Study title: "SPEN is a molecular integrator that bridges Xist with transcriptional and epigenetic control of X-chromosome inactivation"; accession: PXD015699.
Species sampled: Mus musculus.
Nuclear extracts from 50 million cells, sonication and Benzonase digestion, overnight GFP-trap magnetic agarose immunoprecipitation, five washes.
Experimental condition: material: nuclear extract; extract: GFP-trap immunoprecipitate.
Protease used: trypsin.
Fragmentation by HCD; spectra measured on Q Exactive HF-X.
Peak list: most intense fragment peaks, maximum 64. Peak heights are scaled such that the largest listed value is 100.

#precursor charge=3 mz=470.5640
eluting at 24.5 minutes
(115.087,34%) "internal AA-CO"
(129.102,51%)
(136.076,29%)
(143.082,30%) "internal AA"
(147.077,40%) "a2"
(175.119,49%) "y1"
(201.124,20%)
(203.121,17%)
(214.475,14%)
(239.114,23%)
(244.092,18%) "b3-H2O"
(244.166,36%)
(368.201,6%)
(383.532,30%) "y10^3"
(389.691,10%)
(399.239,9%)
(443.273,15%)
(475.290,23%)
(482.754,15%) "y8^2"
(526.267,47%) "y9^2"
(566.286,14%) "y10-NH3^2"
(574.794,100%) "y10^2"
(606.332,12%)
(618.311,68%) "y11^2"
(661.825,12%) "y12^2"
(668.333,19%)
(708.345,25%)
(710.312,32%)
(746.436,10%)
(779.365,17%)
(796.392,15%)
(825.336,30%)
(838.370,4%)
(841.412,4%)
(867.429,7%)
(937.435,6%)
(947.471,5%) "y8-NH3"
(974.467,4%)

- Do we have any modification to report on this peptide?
  No.

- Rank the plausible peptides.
  SSSPSSQREFAAR, 99%